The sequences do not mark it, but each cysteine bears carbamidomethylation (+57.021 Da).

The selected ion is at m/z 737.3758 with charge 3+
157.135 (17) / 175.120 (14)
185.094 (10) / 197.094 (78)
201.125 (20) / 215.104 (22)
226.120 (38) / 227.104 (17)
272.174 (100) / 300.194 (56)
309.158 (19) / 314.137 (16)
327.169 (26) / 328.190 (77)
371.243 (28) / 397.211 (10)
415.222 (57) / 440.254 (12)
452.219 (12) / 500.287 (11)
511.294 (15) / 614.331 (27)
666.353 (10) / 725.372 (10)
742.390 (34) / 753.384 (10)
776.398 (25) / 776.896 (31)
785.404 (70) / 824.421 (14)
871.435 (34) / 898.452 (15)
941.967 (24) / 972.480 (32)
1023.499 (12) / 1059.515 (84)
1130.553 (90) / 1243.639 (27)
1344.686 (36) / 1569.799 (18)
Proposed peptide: (ac)-TAISPEPQTLASTEQNEVPR
Chance of being right: 0.99
Mods: acetylation on the N-terminus | Cleavages seen: 16 of 19 | Organism: Homo sapiens | Residues the ladder does not order: T1-A2, P5-E6, P7-Q8
Peak identities:
* 175.120 = y1
* 185.094 = int(SP)
* 197.094 = b2-H2O
* 201.125 = int(IS)
* 215.104 = b2
* 226.120 = int(PQ)
* 227.104 = int(PE)
* 272.174 = y2
* 300.194 = a3
* 309.158 = int(PQT-H2O)
* 314.137 = int(SPE)
* 327.169 = int(PQT)
* 328.190 = b3
* 371.243 = y3
* 397.211 = b4-H2O
* 415.222 = b4
* 440.254 = int(PQTL)
* 452.219 = int(PEPQ)
* 500.287 = y4
* 511.294 = int(PQTLA)
* 614.331 = y5
* 666.353 = int(PEPQTL)
* 742.390 = y6
* 776.398 = y14-H2O++
* 776.896 = y14-NH3++
* 785.404 = y14++
* 871.435 = y7
* 898.452 = y16++
* 941.967 = y17++
* 972.480 = y8
* 1059.515 = y9
* 1130.553 = y10
* 1243.639 = y11
* 1344.686 = y12
* 1569.799 = y14

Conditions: Species: Homo sapiens. Precursors were fragmented using HCD.